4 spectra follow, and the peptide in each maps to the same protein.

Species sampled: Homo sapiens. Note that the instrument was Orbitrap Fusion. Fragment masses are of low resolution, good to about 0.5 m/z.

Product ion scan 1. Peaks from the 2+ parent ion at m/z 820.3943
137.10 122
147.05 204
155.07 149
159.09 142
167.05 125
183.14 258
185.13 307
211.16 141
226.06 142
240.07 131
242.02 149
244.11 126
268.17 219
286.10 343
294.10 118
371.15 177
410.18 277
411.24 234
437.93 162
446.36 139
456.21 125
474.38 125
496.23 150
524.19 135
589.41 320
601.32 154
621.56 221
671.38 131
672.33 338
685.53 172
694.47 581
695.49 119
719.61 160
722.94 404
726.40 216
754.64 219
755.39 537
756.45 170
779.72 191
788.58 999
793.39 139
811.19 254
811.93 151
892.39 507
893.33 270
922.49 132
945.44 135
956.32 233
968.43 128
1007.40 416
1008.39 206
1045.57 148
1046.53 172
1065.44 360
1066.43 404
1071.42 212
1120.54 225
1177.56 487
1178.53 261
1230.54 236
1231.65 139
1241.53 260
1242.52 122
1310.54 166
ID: MGPLGLDHM[Oxidation]ASSIER[Label:13C(6)15N(4)]
Probability correct: 0.99
Other possibilities: nothing close
Matched peaks:
y1 185.13
y5 601.32
y6 672.33
y8 956.32
y9 1071.42
y11 1241.53
y11^2 621.56
y13^2 726.40
b3 286.10
b5 456.21
b9 968.43
y1-18 167.05
y4-18 496.23
b3-18 268.17
a4 371.15
a8 793.39
y3-17 or y7^2 410.18
y11 M+1 1242.52

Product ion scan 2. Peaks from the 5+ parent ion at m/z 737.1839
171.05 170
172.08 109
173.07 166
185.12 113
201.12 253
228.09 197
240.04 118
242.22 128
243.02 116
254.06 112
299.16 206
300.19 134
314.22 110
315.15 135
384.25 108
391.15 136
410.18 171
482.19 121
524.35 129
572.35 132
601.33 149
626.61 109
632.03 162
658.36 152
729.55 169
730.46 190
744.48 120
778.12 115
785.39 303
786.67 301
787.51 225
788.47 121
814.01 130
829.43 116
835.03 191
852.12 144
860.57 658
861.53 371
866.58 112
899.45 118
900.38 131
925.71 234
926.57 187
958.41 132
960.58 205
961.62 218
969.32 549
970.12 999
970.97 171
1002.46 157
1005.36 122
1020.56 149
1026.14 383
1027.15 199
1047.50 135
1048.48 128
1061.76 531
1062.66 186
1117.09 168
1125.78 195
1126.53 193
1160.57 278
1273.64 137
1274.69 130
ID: GIGTVTFEQSIEAVQAISMFNGQLLFDR[Label:13C(6)15N(4)]PMHVK[Label:13C(6)15N(2)]
Probability correct: 0.99
Other possibilities: nothing close
Matched peaks:
y2 254.06
y3 391.15
y6 785.39
y7 900.38
y8 1047.50
y8^2 524.35
y9 1160.57
y10 1273.64
y14^2 860.57
y16^2 969.32
y17^2 1026.14
y18^2 1061.76
y19^2 1125.78
b2 171.05
b3 228.09
b10 1020.56
y5-18 601.33
b5-18 410.18
b10-18 1002.46
y10 M+1 1274.69

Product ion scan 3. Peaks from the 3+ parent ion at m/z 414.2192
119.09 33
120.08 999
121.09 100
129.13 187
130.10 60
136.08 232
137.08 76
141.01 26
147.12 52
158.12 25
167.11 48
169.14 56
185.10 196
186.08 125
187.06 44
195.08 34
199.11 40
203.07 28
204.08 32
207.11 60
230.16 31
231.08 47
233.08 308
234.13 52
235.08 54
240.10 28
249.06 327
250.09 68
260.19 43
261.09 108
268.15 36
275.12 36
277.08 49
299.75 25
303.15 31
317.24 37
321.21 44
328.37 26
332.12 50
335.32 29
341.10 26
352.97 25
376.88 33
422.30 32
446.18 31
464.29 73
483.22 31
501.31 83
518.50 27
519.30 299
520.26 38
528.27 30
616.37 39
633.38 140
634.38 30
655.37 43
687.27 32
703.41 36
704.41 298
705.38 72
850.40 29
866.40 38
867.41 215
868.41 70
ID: FEPYANPTK[Label:13C(6)15N(2)]R[Label:13C(6)15N(4)]
Probability correct: 0.99
Other possibilities: nothing close
Matched peaks:
y1 185.10
y2 321.21
y3 422.30
y4 519.30
y5 633.38
y5^2 317.24
y6 704.41
y7 867.41
b2 277.08
y1-18 167.11
y4-18 501.31
a2 249.06
Imm-F 120.08
Imm-Y 136.08
y4 M+1 520.26
y5 M+1 634.38
y6 M+1 705.38
y7 M+1 868.41

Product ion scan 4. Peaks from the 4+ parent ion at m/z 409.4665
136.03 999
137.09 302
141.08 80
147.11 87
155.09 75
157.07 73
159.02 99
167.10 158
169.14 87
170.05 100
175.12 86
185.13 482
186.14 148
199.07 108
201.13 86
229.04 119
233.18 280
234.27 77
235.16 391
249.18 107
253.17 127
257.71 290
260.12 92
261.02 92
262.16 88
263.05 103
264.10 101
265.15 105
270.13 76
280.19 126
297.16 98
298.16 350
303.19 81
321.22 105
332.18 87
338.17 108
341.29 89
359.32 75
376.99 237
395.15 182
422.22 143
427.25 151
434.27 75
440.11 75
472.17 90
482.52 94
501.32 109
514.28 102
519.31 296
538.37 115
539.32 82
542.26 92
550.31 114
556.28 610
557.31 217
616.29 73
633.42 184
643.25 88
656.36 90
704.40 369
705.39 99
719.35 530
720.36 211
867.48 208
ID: GGNR[Label:13C(6)15N(4)]FEPYANPTK[Label:13C(6)15N(2)]R[Label:13C(6)15N(4)]
Probability correct: 0.99
Other possibilities: nothing close
Matched peaks:
y1 185.13
y2 321.22
y3 422.22
y4 519.31
y4^2 260.12
y5 633.42
y6 704.40
y7 867.48
y7^2 434.27
b3 229.04
b4 395.15
b5 542.26
y1-18 167.10
y2-18 303.19
y4-18 501.32
y5-17 616.29
a3 201.13
a5 514.28
a6 643.25
Imm-Y 136.03
y6 M+1 705.39

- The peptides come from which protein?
  Heterogeneous nuclear ribonucleoprotein M (HNRNPM, P52272).

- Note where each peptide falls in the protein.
  GGNRFEPYANPTKR (57-70), FEPYANPTKR (61-70), GIGTVTFEQSIEAVQAISMFNGQLLFDRPMHVK (245-277), MGPLGLDHMASSIER (457-471).

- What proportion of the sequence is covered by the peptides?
  In residues: 62 of 730, or 8%.